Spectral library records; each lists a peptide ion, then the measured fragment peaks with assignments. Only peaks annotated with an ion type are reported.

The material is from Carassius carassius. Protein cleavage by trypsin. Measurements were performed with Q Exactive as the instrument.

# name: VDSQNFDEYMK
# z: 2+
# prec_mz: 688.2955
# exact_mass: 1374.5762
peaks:
187.107: 13 [a2], 198.087: 3 [int(SQ-H2O)], 216.097: 13 [int(SQ)], 245.076: 3 [int(DE)], 278.152: 15 [y2], 441.215: 20 [y3], 528.725: 6 [y8-H2O^2], 570.257: 21 [y4], 685.279: 34 [y5], 832.355: 43 [y6]
928.389: 6 [y7-H2O], 929.369: 8 [y7-NH3], 946.398: 100 [y7], 1057.423: 22 [y8-NH3], 1161.491: 41 [y9], 1276.509: 22 [y10]
//
Confidence in the match: 99%

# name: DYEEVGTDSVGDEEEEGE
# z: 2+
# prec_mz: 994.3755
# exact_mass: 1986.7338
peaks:
187.071: 26 [y2-H2O], 205.081: 48 [y2], 241.083: 16 [int(EE-H2O)], 245.077: 20 [int(DE)], 251.102: 66 [a2], 259.092: 67 [int(EE)], 279.097: 54 [b2], 293.113: 14 [int(YE)], 316.114: 20 [y3-H2O], 334.123: 16 [y3]
358.162: 20 [int(EEV)], 408.140: 54 [b3], 431.138: 16 [int(GDEE)], 537.183: 100 [b4], 636.244: 31 [b5], 693.273: 24 [b6], 875.295: 25 [y8-H2O], 893.303: 30 [y8]
//
Confidence in the match: 99%

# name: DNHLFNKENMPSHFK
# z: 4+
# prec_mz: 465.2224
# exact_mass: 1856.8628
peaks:
213.050: 8 [b2-NH3], 294.181: 11 [y2], 350.109: 12 [b3-NH3], 367.136: 22 [b3], 431.239: 14 [y3], 480.218: 18 [b4], 518.275: 17 [y4], 556.765: 17 [b9^2], 615.328: 100 [y5], 627.282: 18 [b5]
860.402: 20 [y7]
//
Confidence in the match: 99%

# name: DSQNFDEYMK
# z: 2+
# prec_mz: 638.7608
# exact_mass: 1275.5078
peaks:
175.071: 19 [a2], 185.055: 15 [b2-H2O], 198.086: 3 [int(SQ-H2O)], 203.066: 6 [b2], 216.097: 3 [int(SQ)], 245.077: 6 [int(DE)], 260.142: 3 [y2-H2O], 263.102: 3 [int(FD)], 265.118: 4 [int(EY-CO)], 278.153: 23 [y2]
293.113: 4 [int(EY)], 313.113: 21 [b3-H2O], 441.217: 44 [y3], 506.186: 4 [int(NFDE)], 552.247: 14 [y4-H2O], 555.211: 5 [int(FDEY)], 570.260: 35 [y4], 592.234: 5 [b5], 685.286: 49 [y5], 832.352: 64 [y6]
929.373: 18 [y7-NH3], 946.396: 100 [y7], 1056.445: 49 [y8-H2O], 1057.429: 24 [y8-NH3]
//
Confidence in the match: 99%